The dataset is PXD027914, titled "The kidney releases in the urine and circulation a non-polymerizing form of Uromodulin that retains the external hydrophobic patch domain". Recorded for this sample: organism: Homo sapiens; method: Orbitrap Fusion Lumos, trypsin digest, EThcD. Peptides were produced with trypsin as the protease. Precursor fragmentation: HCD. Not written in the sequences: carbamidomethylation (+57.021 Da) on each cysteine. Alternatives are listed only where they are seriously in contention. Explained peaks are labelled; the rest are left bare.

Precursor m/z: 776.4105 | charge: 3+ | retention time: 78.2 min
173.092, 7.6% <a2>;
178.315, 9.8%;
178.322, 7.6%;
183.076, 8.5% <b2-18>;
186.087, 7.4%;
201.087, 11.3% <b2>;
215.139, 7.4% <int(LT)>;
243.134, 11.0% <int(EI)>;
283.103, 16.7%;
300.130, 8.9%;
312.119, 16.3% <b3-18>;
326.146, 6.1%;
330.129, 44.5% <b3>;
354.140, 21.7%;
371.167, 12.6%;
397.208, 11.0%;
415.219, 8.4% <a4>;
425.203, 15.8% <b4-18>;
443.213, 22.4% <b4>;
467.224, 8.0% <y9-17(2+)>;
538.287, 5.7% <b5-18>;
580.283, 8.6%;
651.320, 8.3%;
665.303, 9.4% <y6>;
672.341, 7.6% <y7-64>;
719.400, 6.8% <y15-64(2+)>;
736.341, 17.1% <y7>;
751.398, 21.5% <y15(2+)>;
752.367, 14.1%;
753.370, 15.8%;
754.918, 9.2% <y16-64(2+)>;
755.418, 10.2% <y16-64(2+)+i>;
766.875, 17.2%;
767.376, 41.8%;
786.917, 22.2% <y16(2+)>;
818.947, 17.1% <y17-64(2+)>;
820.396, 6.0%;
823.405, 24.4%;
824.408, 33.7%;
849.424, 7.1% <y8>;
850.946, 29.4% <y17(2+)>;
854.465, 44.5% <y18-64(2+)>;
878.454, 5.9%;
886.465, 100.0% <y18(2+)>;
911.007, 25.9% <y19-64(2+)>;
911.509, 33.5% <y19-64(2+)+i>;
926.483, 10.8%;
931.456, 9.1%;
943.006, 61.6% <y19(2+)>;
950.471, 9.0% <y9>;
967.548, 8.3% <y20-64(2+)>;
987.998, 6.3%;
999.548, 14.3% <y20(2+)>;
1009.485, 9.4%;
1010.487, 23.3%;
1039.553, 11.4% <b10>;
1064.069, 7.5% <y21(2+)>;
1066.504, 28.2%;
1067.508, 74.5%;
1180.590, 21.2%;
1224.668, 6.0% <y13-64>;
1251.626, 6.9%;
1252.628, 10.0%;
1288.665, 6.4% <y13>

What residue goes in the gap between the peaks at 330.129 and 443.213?
Taking the difference yields 113.084, in agreement with leucine or isoleucine (L/I), residue mass 113.084.

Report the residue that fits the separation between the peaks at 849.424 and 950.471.
The step is 101.047; threonine (T) has residue mass 101.048 and matches it.

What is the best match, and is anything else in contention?
1) EAEIIAQAGRPGALTIATNM[Oxidation]AGR [0.99]

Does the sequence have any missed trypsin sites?
There are none.